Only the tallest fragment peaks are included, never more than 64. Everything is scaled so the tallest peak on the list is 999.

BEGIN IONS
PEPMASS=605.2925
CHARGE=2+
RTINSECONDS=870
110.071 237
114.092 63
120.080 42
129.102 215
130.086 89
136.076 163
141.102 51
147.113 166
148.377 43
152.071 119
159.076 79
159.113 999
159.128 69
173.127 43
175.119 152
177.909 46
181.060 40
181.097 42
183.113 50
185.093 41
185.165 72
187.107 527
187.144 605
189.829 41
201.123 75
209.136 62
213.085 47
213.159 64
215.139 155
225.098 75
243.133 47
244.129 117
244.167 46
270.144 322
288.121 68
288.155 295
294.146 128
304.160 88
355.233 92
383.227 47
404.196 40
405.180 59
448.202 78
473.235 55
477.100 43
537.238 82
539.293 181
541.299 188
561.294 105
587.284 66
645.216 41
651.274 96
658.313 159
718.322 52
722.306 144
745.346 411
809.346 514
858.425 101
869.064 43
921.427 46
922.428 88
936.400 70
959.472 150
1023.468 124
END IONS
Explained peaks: y1-H2O 129.102; y1-NH3 130.086; y1 147.113; SA internal 159.076; a2 159.113; VT-CO internal 173.127; VT-H2O internal 183.113; b2 187.107; TL-CO internal 187.144; VT internal 201.123; TL internal 215.139; b3-H2O 270.144; b3 288.155; y2 294.146; b4-H2O 383.227; y3-H2O 404.196; y7^2+ 405.180; y4-CH4SO 473.235; y4 537.238; b6-H2O 541.299; y5 651.274; y6-CH4SO 658.313; y6 722.306; y7-CH4SO 745.346; y7 809.346; y8-CH4SO 858.425; y8 922.428; y9-CH4SO 959.472; y9 1023.468
First choice: SVTLSANDQM[Oxidation]K
Est. probability: 99%
Mods: oxidation on M10; Elemental formula: C48H84N14O20S; Theoretical neutral mass: 1208.5707 Da; Precursor error: -0.2 ppm; Intensity explained: 69%; Bonds covered: 8 of 10; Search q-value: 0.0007; Measured neutral mass: 1208.570 Da; Stretches of unproven order: S1-V2, D8-Q9

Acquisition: Protease for the digest: trypsin. Mass spectrometer: Q Exactive. Fragmentation method: HCD.